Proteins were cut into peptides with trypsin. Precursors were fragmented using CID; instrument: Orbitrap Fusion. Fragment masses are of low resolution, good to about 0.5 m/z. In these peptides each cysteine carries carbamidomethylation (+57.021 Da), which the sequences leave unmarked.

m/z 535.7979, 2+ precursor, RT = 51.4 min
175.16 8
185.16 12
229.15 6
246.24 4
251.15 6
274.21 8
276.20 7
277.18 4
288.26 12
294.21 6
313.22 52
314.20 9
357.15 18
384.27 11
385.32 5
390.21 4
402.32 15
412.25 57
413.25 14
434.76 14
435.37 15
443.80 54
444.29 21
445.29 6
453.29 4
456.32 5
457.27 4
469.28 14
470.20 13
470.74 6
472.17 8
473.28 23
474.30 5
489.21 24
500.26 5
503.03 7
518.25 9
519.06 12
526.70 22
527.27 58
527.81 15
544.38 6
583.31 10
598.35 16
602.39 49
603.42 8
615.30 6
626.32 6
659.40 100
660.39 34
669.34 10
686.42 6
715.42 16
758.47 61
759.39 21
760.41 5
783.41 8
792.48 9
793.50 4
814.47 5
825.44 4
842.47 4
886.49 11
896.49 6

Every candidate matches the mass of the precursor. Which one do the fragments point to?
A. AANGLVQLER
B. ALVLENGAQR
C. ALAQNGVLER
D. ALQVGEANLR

The answer is D.

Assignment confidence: 0.99
Fragment matches:
| m/z | ion |
|---|---|
| 659.40 | y6 |
| 758.47 | y7 |
| 527.27 | precursor-H2O²⁺ |
| 412.25 | b4 |
| 443.80 | y8²⁺ |
| 313.22 | b3 |
| 602.39 | y5 |
| 660.39 | y6 iso1 |
| 473.28 | y4 |
| 759.39 | y7 iso1 |
| 598.35 | b6 |
| 402.32 | y3 |
| 413.25 | b4 iso1 |
| 469.28 | b5 |
| 288.26 | y2 |
| 185.16 | b2 |
| 384.27 | a4 or y3-H2O |
| 886.49 | y8 |
| 669.34 | b7 |
| 175.16 | y1 |
| 603.42 | y5 iso1 |
| 783.41 | b8 |
| 896.49 | b9 |
| 474.30 | y4 iso1 |
| 456.32 | y4-NH3 |